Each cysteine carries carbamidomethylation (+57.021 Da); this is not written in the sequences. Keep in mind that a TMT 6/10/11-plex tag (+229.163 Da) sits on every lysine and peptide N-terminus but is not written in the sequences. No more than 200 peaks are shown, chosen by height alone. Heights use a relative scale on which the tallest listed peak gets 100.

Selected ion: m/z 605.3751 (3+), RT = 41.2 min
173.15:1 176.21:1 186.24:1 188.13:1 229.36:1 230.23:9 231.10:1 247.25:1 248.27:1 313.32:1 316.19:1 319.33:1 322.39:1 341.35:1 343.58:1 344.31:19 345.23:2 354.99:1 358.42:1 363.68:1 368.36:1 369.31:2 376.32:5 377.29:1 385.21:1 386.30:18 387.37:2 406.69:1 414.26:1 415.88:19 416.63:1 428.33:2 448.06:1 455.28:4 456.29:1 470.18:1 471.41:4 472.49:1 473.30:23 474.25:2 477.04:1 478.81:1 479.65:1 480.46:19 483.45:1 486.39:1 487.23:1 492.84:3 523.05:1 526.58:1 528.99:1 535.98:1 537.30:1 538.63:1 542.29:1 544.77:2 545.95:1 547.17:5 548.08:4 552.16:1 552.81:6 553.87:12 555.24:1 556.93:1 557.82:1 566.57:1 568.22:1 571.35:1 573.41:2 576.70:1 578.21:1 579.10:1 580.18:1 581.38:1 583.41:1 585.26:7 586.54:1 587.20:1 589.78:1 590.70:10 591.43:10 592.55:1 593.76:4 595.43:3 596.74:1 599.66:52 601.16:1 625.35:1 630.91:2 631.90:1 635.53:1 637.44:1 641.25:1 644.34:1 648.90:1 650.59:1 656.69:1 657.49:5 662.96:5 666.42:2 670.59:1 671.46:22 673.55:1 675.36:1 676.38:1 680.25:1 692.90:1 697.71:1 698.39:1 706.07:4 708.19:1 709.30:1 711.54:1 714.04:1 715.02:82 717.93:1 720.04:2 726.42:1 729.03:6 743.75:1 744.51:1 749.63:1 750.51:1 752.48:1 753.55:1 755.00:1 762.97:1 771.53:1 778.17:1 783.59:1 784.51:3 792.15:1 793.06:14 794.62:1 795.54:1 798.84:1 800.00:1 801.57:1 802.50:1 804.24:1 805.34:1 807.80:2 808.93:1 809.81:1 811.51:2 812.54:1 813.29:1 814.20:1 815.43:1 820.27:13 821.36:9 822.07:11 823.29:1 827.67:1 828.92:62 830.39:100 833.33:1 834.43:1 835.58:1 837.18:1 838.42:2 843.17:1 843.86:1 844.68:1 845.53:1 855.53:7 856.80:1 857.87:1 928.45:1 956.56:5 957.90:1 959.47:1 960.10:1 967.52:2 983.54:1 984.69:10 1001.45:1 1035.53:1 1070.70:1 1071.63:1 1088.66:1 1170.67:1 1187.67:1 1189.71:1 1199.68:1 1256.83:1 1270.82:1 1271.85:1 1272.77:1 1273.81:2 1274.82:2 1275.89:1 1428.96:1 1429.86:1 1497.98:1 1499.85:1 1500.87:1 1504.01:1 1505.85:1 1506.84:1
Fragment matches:
y1	376.32
y1 isotope	377.29
b1	386.30
b1 isotope	387.37
y3++	415.88
b6++	428.33
y2	473.30
y2 isotope	474.25
y4++ or b9+++	480.46
b7++	492.84
y6++	595.43
p-H2O+++	599.66
y8-H2O++	657.49
b8++	671.46
y9-H2O++	706.07
y9++	715.02
y3	830.39
b6	855.53
b7	984.69
Rank 1: RPAATEEKPK (prob. 0.99)
Molecular formula: C72[13C]12H143N18[15N]3O22 | Calculated monoisotopic mass: 1813.1030 Da | Explained intensity: 54% | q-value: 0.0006 | Protein: Centromere/microtubule-binding protein cbf5 (PAPYR_3224, A0ABQ8UN45) | Residues: 419-428 | Order taken from the database: P2-A4, T5-E6

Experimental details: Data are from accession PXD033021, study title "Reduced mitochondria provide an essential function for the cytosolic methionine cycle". Species: Paratrimastix pyriformis. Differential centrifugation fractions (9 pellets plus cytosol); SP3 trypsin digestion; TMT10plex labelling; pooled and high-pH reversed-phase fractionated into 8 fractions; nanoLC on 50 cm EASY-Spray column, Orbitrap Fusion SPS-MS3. Sample conditions: material: cells; tmt channels: differential centrifugation subcellular fractions (LOPIT). Peptides were produced with trypsin as the protease. Acquisition details: instrument Orbitrap Fusion, fragmentation CID. Low-resolution MS/MS; allow 0.5 m/z on fragment masses.